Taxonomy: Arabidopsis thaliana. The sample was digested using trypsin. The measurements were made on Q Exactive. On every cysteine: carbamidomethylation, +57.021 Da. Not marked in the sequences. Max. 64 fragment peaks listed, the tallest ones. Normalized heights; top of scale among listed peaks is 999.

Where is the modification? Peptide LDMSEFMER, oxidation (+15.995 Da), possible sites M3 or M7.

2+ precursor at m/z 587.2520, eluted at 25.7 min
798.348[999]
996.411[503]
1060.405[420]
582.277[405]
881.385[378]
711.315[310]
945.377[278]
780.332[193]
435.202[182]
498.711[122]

The ion evidence from y4 at 582.277, y5 at 711.315 and y6 at 798.348 matches a modified M3 and not a modification on M7. Site assignment: M3 (LDM(+15.99)SEFMER).

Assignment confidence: secure, 99%
Fragment annotation:
435.202 → y3
582.277 → y4
711.315 → y5
780.332 → y6-H2O
798.348 → y6
881.385 → y7-CH4SO
945.377 → y7
996.411 → y8-CH4SO
1060.405 → y8